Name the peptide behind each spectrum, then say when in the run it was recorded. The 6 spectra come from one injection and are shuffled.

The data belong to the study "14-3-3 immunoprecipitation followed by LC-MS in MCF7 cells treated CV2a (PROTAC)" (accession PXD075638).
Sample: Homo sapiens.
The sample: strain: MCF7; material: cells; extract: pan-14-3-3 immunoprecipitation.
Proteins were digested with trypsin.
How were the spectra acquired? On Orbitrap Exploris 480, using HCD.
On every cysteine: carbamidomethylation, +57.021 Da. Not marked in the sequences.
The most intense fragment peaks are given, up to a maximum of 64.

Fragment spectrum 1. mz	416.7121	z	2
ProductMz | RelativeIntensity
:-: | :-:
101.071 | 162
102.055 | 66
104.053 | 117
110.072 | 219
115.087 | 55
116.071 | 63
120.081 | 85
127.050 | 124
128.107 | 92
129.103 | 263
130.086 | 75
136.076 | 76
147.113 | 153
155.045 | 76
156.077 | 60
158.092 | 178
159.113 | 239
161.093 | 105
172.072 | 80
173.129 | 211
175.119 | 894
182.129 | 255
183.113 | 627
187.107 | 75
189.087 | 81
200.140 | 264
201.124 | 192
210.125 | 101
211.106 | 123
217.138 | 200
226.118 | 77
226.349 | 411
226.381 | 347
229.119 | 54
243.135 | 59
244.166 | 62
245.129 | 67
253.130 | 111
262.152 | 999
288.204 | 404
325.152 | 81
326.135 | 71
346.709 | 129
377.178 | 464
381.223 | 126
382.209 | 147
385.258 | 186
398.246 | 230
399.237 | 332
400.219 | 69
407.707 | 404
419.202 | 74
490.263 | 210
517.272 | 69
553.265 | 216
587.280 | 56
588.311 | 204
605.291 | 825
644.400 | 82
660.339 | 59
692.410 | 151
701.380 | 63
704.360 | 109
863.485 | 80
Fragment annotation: a(1) 101.071 | y(1)-NH3 158.092 | y(1) 175.119 | a(2) 200.140 | int. DL-CO 201.124 | b(2)-H2O 210.125 | b(2)-NH3 211.106 | int. DL 229.119 | y(2) 262.152 | b(3)-H2O 325.152 | b(3)-NH3 326.135 | y(3) 377.178 | precursor-H2O²⁺ 407.707 | y(4) 490.263 | b(5)-H2O 553.265 | y(5)-H2O 587.280 | y(5) 605.291 | y(6) 704.360
Candidate: QVDLDSR
Estimated confidence: 99%
Lower-ranked matches: -
tR = 16.4 min

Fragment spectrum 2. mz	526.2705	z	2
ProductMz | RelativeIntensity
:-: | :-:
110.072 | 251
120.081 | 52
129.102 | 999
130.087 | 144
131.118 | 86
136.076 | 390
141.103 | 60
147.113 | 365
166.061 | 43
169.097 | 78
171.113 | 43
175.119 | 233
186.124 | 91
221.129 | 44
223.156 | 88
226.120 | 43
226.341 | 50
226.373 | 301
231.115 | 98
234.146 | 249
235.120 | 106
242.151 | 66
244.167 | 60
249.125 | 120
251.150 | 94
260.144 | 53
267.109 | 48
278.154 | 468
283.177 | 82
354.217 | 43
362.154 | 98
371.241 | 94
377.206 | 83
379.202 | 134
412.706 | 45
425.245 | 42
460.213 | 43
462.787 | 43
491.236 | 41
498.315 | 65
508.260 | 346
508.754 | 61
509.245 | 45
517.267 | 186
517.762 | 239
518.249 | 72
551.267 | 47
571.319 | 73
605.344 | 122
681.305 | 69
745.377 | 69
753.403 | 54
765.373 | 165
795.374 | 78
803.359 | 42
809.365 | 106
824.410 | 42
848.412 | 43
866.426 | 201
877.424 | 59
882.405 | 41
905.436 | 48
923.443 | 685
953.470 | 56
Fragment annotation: immonium F 120.081 | b(2)-NH3 169.097 | y(1) 175.119 | b(2) 186.124 | y(3)-NH3 354.217 | y(3) 371.241 | precursor-H2O²⁺ 517.267 | precursor-NH3²⁺ 517.762 | y(5) 605.344 | b(6) 681.305 | y(6) 765.373 | y(7)-H2O 848.412 | y(7) 866.426 | b(8) 877.424 | y(8)-H2O 905.436 | y(8) 923.443
Candidate: KGTCSFPVR
Estimated confidence: 99%
Lower-ranked matches: -
tR = 14.2 min

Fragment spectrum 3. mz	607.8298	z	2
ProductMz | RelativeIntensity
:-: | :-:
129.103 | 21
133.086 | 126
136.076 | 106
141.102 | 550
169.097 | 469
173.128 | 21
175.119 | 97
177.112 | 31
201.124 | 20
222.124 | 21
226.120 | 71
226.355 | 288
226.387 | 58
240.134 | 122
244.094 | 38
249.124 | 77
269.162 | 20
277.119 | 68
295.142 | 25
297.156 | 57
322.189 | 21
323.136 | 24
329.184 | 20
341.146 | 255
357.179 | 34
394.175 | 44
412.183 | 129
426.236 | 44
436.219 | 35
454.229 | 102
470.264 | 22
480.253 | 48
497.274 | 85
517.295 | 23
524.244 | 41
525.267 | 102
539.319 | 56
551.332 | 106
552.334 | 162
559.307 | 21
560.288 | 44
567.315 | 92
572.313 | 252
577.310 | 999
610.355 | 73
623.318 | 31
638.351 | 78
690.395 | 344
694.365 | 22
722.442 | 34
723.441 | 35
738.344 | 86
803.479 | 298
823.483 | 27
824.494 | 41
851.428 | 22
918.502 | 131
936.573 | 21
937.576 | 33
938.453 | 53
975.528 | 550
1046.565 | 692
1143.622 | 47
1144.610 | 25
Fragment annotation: a(2) 141.102 | b(2) 169.097 | y(1) 175.119 | b(3)-H2O 222.124 | int. PAG 226.120 | b(3) 240.134 | int. AGD 244.094 | a(4) 269.162 | b(4) 297.156 | y(2) 322.189 | int. PAGD 341.146 | int. AGDL 357.179 | b(5)-H2O 394.175 | b(5) 412.183 | int. PAGDL 454.229 | y(4) 480.253 | a(6) 497.274 | b(6) 525.267 | y(5)-NH3 560.288 | int. PAGDLL 567.315 | y(11)²⁺ 572.313 | y(5) 577.310 | a(7) 610.355 | b(7) 638.351 | y(6) 690.395 | y(7) 803.479 | y(8) 918.502 | y(9) 975.528 | y(10) 1046.565 | y(11) 1143.622
Candidate: APAGDLLPSAFR
Estimated confidence: 99%
Lower-ranked matches: -
Probably mixed in: EFSIDVGYER/2 at m/z 607.79, with b(2) 277.119 | y(4) 524.244 | y(5) 623.318 | y(6) 738.344 | y(7) 851.428 | y(8) 938.453
tR = 56.1 min

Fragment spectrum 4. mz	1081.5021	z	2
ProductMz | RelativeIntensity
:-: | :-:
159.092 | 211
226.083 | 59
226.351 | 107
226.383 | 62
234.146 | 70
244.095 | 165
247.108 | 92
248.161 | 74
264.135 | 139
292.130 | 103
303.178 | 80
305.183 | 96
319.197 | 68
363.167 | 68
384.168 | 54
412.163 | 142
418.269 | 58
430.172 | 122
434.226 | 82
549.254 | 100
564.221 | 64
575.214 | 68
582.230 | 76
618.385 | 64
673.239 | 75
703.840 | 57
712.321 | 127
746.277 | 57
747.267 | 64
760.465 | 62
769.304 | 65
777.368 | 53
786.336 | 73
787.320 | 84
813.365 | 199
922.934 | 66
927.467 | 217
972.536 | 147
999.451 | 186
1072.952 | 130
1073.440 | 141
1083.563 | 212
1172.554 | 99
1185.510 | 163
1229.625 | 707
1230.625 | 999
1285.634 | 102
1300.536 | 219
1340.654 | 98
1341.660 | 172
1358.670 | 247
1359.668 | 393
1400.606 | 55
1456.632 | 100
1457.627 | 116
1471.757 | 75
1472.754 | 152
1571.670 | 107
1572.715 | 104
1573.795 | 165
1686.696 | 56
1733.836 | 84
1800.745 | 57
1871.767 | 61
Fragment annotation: immonium W 159.092 | b(2)-H2O 226.083 | y(2) 234.146 | b(2) 244.095 | y(3) 305.183 | b(3)-H2O 412.163 | y(4) 418.269 | b(3) 430.172 | y(6) 618.385 | b(5)-H2O 673.239 | y(8) 760.465 | b(6)-H2O 786.336 | b(6)-NH3 787.320 | y(10) 972.536 | y(12) 1229.625 | y(12)+i 1230.625 | y(13)-H2O 1340.654 | y(13)-NH3 1341.660 | y(13) 1358.670 | y(13)+i 1359.668 | y(14) 1471.757
Candidate: ENWCTIEPCPDAASLLASK
Estimated confidence: 99%
Lower-ranked matches: -
Probably mixed in: QYANDNGVDGEWTYDDATK/2 at m/z 1081.46, with y(2) 248.161 | b(2) 292.130 | y(3) 319.197 | b(3) 363.167 | y(4) 434.226 | y(5) 549.254 | y(6) 712.321 | y(7) 813.365 | y(8) 999.451 | y(10) 1185.510 | y(11) 1300.536 | y(13) 1456.632
tR = 69.7 min

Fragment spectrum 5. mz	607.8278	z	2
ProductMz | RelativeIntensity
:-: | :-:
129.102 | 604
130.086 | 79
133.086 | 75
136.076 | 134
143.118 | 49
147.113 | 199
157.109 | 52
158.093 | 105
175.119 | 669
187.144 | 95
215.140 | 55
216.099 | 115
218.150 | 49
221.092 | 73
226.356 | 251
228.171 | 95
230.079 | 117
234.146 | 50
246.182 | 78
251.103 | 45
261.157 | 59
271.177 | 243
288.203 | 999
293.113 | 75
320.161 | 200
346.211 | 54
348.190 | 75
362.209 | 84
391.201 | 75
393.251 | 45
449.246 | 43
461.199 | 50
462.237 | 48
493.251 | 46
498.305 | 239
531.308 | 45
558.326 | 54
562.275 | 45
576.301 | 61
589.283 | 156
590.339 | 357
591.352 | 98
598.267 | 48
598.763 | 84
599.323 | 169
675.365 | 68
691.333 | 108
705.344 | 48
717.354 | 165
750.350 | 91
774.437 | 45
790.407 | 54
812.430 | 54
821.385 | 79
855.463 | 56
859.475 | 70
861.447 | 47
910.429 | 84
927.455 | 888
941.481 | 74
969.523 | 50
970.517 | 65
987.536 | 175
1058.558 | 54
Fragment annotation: y(1)-H2O 157.109 | y(1)-NH3 158.093 | y(1) 175.119 | y(2)-NH3 271.177 | y(2) 288.203 | b(4) 498.305 | y(6) 717.354 | b(7) 812.430 | b(8)-NH3 910.429 | b(8) 927.455 | y(9) 1058.558
Candidate: RLLDQGEDLR
Estimated confidence: 99%
Lower-ranked matches: -
tR = 25.6 min

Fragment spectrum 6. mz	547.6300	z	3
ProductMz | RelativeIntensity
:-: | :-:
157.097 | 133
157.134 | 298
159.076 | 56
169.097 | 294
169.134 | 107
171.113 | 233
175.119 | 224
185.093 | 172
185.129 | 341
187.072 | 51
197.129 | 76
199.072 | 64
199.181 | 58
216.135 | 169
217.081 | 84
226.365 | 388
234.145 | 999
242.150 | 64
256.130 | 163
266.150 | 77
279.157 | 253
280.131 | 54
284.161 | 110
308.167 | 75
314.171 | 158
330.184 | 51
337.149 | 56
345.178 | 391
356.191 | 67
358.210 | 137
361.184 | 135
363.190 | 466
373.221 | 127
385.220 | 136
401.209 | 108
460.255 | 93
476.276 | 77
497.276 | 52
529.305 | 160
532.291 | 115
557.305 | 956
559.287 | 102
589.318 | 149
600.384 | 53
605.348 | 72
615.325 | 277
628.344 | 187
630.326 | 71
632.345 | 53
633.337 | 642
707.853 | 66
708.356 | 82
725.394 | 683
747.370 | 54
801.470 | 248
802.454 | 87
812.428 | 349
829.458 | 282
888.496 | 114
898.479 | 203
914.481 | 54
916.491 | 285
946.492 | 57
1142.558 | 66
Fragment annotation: int. SP-CO 157.097 | int. PA 169.097 | int. PV-CO 169.134 | y(1) 175.119 | int. SP 185.093 | int. PV 197.129 | int. SPA 256.130 | int. PAP 266.150 | y(5)²⁺ 279.157 | int. PVS 284.161 | b(5)-H2O²⁺ 308.167 | y(3)-NH3 356.191 | y(3) 373.221 | b(3) 385.220 | y(4) 460.255 | b(4) 532.291 | y(5) 557.305 | b(5)-H2O 615.325 | y(6) 628.344 | b(5) 633.337 | y(7) 725.394 | y(8) 812.428 | b(7) 829.458 | a(8) 888.496 | b(8)-H2O 898.479 | b(8) 916.491
Candidate: RIDFTPVSPAPSPTR
Estimated confidence: 99%
Lower-ranked matches: -
tR = 38.3 min